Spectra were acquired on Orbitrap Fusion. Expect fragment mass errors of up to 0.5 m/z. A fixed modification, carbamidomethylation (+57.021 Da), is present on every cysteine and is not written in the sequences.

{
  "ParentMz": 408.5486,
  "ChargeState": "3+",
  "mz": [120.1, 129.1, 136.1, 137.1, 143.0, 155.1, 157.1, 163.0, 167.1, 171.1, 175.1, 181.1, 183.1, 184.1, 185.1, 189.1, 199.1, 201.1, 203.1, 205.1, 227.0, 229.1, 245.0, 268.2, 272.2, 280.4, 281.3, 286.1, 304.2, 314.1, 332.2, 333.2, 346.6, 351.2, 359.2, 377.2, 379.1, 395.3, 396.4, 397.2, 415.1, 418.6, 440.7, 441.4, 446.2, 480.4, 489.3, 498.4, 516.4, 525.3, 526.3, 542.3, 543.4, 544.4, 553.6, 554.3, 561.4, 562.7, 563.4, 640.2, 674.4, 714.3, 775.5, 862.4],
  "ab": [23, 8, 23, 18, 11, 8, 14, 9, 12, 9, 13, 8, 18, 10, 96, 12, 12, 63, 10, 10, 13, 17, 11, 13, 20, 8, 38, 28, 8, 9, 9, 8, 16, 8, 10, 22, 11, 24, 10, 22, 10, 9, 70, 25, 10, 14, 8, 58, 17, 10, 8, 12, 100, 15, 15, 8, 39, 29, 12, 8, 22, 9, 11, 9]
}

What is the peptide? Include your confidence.
VEDSTMPIR(+10.01)R(+10.01) (99%)

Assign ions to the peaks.
185.1 [y1], 351.2 [y2], 561.4 [y4], 281.3 [y4++], 397.2 [y6++], 440.7 [y7++], 498.4 [y8++], 229.1 [b2], 332.2 [b6++], 543.4 [y4-H2O], 489.3 [y8-H2O++], 201.1 [a2], 544.4 [y4-H2O 13C]

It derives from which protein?
Heterochromatin protein 1-binding protein 3 (HP1BP3, Q5SSJ5), residues 34 to 43.

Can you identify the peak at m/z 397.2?
The peak at m/z 397.2 is y6++: the last 6 residues (TMPIRR), charge 2+.

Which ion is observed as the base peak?
The ion observed at m/z 543.4 is y4-H2O. It represents the last 4 residues (PIRR), charge 1+ after loss of water.